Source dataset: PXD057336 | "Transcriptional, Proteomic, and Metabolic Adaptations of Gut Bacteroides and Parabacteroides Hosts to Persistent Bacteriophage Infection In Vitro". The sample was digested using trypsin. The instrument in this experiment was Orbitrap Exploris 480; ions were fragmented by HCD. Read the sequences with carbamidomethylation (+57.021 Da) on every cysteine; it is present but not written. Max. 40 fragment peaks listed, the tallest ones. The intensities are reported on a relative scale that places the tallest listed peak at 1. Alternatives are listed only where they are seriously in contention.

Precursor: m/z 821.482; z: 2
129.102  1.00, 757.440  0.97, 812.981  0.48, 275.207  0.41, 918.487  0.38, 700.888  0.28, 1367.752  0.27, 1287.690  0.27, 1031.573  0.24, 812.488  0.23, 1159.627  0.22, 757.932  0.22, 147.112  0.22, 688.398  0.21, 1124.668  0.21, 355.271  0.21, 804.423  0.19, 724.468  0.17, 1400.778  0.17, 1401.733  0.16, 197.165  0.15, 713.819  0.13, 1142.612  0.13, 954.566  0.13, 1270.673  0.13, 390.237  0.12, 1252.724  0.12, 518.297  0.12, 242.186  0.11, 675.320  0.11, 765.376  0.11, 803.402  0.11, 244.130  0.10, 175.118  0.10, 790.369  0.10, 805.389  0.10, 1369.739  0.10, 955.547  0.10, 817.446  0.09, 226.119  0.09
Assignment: KLIQQITEGIQDKK (99%)
Elemental formula: C72H128N20O23 | Matched intensity: 74% | Bond coverage: 12 of 13 | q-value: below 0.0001 | Protein match: Ribosomal silencing factor RsfS (rsfS, A0A139LDI5) | Protein positions: 6-19 | Taxon: Bacteroides intestinalis | Measured neutral mass: 1640.949 Da | Stretches of unproven order: G9-I10
What each peak is:
  147.112 y1
  275.207 y2
  390.237 y3
  518.297 y4
  688.398 y6
  817.446 y7
  918.487 y8
  1031.573 y9
  1159.627 y10
  1287.690 y11
  1400.778 y12
  700.888 y12(2+)
  757.440 y13(2+)
  242.186 b2
  355.271 b3
  724.468 b6
  954.566 b8
  1124.668 b10
  1252.724 b11
  1367.752 b12
  129.102 y1-H2O
  1142.612 y10-NH3
  1270.673 y11-NH3
  812.488 parent-H2O(2+)
  244.130 internal-DK